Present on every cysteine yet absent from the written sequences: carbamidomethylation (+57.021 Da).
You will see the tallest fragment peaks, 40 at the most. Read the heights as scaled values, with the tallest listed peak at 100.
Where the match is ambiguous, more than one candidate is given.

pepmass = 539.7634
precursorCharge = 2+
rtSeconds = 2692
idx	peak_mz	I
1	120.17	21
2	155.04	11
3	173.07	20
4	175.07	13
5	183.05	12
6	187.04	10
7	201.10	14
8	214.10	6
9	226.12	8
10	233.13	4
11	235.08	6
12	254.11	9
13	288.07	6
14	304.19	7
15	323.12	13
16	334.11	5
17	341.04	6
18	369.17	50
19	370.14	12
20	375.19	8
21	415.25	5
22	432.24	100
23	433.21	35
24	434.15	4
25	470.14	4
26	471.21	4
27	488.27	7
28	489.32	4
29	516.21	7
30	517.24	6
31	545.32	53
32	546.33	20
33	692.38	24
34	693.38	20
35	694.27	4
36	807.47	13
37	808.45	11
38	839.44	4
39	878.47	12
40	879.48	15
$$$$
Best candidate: EAADFLGAER, probability 0.99
Formula: C46H71N13O17 | Backbone bonds with an ion: 8 of 9 | Measured neutral mass: 1077.512 Da
Fragment matches: 432.24: y4 | 545.32: y5 | 369.17: b4-H2O | 433.21: y4 isotope | 692.38: y6 | 120.17: F immonium | 546.33: y5 isotope | 173.07: a2 | 201.10: b2 | 175.07: y1 | 807.47: y7 | 183.05: b2-H2O | 370.14: b4-H2O isotope | 878.47: y8 | 254.11: b3-H2O | 375.19: y3 | 304.19: y2 | 516.21: b5-H2O | 415.25: y4-NH3

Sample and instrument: The study covers Rhizobium sp. Leaf68 and Sphingomonas sp. Leaf257. The digest was prepared with trypsin. The spectra come from Orbitrap Fusion, and fragmentation was by HCD. Low-resolution MS/MS; allow 0.5 m/z on fragment masses.